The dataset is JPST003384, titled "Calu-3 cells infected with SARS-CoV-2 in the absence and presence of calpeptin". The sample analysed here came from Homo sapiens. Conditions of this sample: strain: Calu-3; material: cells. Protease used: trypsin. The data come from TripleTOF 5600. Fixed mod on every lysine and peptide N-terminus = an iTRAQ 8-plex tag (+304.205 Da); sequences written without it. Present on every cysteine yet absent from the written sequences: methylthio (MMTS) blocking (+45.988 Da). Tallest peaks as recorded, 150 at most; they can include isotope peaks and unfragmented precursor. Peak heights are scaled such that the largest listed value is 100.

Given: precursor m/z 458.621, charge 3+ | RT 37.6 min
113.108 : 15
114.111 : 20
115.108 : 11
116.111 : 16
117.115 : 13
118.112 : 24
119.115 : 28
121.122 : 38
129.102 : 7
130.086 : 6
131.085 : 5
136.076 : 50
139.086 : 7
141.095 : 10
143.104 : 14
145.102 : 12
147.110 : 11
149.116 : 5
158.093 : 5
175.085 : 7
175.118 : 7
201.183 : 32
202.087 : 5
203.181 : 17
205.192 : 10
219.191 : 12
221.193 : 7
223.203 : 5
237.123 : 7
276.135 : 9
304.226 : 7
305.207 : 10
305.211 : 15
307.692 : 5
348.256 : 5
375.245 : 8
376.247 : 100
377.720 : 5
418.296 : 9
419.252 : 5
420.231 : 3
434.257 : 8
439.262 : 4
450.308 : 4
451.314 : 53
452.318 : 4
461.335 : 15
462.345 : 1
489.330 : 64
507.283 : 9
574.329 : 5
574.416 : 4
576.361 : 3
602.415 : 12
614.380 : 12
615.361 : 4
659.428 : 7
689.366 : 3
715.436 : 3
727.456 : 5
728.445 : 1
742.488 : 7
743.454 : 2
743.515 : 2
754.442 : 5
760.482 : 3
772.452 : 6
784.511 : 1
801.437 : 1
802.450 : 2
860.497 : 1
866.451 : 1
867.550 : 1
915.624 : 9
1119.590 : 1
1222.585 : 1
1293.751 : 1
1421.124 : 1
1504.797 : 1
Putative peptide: ALLGTYK
Assignment confidence: good, 90%
Mods: only the fixed ones
Elemental formula: C50[13C]14H108N14[15N]2O16
Calculated monoisotopic mass: 1372.8540 Da
Backbone bonds with an ion: 6 of 6
Precursor neutral mass: 1372.841 Da
Residues whose order the peaks leave open: none
Identified fragments: 113.108 tag reporter | 114.111 tag reporter | 115.108 tag reporter | 116.111 tag reporter | 117.115 tag reporter | 118.112 tag reporter | 119.115 tag reporter | 121.122 tag reporter | 136.076 imm(Y) | 305.211 whole tag | 307.692 y2++ | 348.256 a1 | 376.247 b1 | 377.720 y4-H2O++ | 434.257 y5-H2O++ | 451.314 y1 | 452.318 y1 isotope | 461.335 a2 | 489.330 b2 | 574.416 a3 | 602.415 b3 | 614.380 y2 | 659.428 b4 | 754.442 y4-H2O | 760.482 b5 | 772.452 y4